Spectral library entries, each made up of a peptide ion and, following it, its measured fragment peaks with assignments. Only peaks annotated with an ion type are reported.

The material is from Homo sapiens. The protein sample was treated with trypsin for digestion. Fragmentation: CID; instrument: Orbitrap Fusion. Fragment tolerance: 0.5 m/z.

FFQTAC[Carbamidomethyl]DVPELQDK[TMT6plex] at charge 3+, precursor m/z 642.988
376.21 240 y1
377.18 44 y1+i
479.94 999 y6(2+)
491.22 184 y2
492.26 73 y2+i
529.22 77 y7(2+)
595.24 45 b5
619.18 220 y3
620.30 86 y3+i
667.21 102 y9(2+)
732.35 40 y4
969.35 267 b8
Est. probability: 99%

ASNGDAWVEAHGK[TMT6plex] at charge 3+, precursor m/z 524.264
376.28 114 y1
433.26 41 y2
435.19 242 y6(2+)
445.11 83 b5
471.63 504 y11(3+)
518.41 999 precursor-H2O(3+)
528.23 88 y7(2+)
563.67 243 y8(2+)
621.32 224 y9(2+)
649.78 326 y10(2+)
706.92 663 y11(2+)
770.39 61 y5
Est. probability: 99%